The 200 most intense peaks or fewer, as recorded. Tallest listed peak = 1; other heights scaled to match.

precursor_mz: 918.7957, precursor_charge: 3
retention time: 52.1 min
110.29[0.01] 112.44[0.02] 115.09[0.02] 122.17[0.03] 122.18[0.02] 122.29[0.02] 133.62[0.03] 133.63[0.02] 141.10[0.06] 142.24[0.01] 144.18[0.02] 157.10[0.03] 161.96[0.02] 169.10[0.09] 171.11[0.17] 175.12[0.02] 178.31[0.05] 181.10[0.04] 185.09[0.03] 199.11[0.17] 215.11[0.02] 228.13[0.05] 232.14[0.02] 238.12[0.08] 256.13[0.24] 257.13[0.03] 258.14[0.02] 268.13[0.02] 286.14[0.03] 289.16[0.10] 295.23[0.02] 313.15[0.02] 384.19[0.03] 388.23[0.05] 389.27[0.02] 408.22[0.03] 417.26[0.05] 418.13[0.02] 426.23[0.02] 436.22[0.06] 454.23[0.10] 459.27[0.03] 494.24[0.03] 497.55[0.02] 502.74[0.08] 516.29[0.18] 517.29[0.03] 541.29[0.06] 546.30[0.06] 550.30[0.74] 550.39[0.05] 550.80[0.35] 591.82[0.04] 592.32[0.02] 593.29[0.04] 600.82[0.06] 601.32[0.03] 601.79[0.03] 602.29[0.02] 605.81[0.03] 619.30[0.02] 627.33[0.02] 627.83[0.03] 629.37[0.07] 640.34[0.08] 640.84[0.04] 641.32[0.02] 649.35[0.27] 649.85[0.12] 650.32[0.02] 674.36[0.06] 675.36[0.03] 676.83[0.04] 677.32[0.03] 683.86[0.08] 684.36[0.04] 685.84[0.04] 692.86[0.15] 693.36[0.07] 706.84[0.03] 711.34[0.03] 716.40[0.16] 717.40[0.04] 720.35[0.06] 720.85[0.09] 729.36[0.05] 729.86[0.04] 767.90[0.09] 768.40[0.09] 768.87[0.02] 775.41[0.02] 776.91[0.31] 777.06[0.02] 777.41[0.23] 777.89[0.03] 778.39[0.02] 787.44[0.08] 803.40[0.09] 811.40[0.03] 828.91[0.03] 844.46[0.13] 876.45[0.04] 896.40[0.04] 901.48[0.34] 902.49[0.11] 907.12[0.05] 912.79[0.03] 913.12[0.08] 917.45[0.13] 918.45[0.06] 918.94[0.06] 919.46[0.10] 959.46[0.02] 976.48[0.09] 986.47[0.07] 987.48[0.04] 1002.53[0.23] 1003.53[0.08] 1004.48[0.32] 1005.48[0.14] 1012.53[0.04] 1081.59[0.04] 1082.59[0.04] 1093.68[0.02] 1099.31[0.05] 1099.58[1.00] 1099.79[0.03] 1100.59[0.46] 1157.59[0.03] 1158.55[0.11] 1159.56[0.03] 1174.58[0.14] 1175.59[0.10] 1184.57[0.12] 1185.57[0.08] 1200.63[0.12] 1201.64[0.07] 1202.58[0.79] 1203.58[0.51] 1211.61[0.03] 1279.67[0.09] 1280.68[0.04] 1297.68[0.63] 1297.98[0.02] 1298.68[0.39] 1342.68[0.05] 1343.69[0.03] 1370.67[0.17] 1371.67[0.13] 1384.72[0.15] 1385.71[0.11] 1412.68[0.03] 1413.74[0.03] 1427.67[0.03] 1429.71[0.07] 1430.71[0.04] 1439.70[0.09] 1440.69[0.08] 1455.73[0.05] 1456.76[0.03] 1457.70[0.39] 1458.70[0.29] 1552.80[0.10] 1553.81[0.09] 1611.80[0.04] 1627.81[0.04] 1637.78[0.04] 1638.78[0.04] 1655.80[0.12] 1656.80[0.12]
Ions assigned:
175.12	y1
232.14	y2
289.16	y3
388.23	y4
459.27	y5
516.29	y6
629.37	y7
716.40	y8
787.44	y9
844.46	y10
901.48	y11
1002.53	y12
1099.58	y13
550.30	y13++
1200.63	y14
600.82	y14++
1297.68	y15
649.35	y15++
1384.72	y16
692.86	y16++
1552.80	y18
776.91	y18++
417.26	b3
546.30	b4
674.36	b5
803.40	b6
1004.48	b8
502.74	b8++
1202.58	b10
601.79	b10++
650.32	b11++
1370.67	b12
685.84	b12++
1457.70	b13
729.36	b13++
1655.80	b15
215.11	y2-NH3
541.29	y13-H2O++
591.82	y14-H2O++
1279.67	y15-H2O
640.34	y15-H2O++
683.86	y16-H2O++
767.90	y18-H2O++
986.47	b8-H2O
1184.57	b10-H2O
676.83	b12-H2O++
1439.70	b13-H2O
720.35	b13-H2O++
768.87	b14-H2O++
1637.78	b15-H2O
389.27	a3
775.41	a6
976.48	a8
1174.58	a10
1342.68	a12
1429.71	a13
1627.81	a15
912.79	p-H2O+++
913.12	p-NH3+++
141.10	internal-PA-CO
157.10	internal-VG
169.10	internal-PA
171.11	internal-LG
181.10	internal-PT-H2O
185.09	internal-SP
199.11	internal-PT
228.13	internal-GAV
238.12	internal-PAS-H2O
256.13	internal-PAS
258.14	internal-SLG
268.13	internal-SPT-H2O
286.14	internal-SPT
313.15	internal-PTGG
384.19	internal-PTGGA
454.23	internal-PTPAS
257.13	internal-PAS iso1
517.29	y6 iso1
550.80	y13++ iso1
592.32	y14-H2O++ iso1
601.32	y14++ iso1
640.84	y15-H2O++ iso1
649.85	y15++ iso1
677.32	b12-H2O++ iso1
684.36	y16-H2O++ iso1
693.36	y16++ iso1
717.40	y8 iso1
720.85	b13-H2O++ iso1
729.86	b13++ iso1
768.40	y18-H2O++ iso1
777.41	y18++ iso1
902.49	y11 iso1
987.48	b8-H2O iso1
1003.53	y12 iso1
1005.48	b8 iso1
1100.59	y13 iso1
1175.59	a10 iso1
1185.57	b10-H2O iso1
1201.64	y14 iso1
1203.58	b10 iso1
1280.68	y15-H2O iso1
1298.68	y15 iso1
1343.69	a12 iso1
1371.67	b12 iso1
1385.71	y16 iso1
1430.71	a13 iso1
1440.69	b13-H2O iso1
1458.70	b13 iso1
1553.81	y18 iso1
1638.78	b15-H2O iso1
1656.80	b15 iso1
Sequences that fit:
  RFLEQENSPTPASPTPTGGASLGAVGGR [secure, 99%]
Mods: none
Molecular formula: C117H188N36O41
Monoisotopic mass: 2753.3733 Da
Precursor error: -2.9 ppm
Matched intensity: 87%
Observed mass: 2753.365 Da
Stretches of unproven order: R1-L3, N7-S8, P9-T10

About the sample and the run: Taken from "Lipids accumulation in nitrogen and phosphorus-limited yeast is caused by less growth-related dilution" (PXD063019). The study's record names Yarrowia lipolytica and Rhodotorula toruloides. Sample details: strain: IFO0880; material: cells; method: label-free data-dependent acquisition, Orbitrap Fusion Lumos. The peptides come from proteins digested with trypsin. Fragmentation | HCD.